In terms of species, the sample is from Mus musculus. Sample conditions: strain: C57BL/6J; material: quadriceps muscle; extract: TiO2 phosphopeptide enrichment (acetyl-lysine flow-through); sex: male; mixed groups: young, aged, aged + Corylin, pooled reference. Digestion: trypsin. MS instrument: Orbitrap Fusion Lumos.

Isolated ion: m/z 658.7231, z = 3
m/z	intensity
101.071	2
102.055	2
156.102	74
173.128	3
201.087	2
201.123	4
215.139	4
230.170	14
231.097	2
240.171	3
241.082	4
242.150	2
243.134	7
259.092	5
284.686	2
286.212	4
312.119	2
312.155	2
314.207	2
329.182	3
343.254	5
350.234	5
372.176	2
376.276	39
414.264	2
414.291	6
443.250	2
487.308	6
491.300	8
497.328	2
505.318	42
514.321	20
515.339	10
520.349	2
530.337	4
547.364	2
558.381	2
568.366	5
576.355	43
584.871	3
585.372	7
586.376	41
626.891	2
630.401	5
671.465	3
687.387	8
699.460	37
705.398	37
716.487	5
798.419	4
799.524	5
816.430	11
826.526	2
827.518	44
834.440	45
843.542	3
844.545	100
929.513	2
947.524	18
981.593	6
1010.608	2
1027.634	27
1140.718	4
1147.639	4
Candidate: (+229.16)-LATALQK(+72.02)LEEAEK(+229.16) 0.75 / other 0.25
Measured neutral mass: 1973.147 Da
Peak assignments: {"imm(Q)": 101.07, "imm(E)": 102.06, "internal EA": 201.09, "internal LE-CO": 215.14, "intact tag": 230.17, "internal EE-CO": 231.10, "internal EE-H2O": 241.08, "internal LQ": 242.15, "internal LE": 243.13, "internal EE": 259.09, "internal K(+72.02)L-CO": 286.21, "internal K(+72.02)L": 314.21, "internal QK(+72.02)": 329.18, "b(1)": 343.25, "internal LEE": 372.18, "y(1)": 376.28, "b(2)": 414.29, "internal K(+72.02)LE": 443.25, "y(2)-H2O": 487.31, "b(3)-H2O": 497.33, "y(2)": 505.32, "b(7)²⁺": 514.32, "b(3)": 515.34, "a(4)": 558.38, "b(4)-H2O": 568.37, "y(3)": 576.36, "b(4)": 586.38, "a(5)": 671.47, "y(4)-H2O": 687.39, "b(5)": 699.46, "y(4)": 705.40, "a(6)": 799.52, "y(5)-H2O": 816.43, "b(6)": 827.52, "y(5)": 834.44, "y(6)-H2O": 929.51, "y(6)": 947.52, "b(7)-NH3": 1010.61, "b(7)": 1027.63, "b(8)": 1140.72, "y(7)": 1147.64}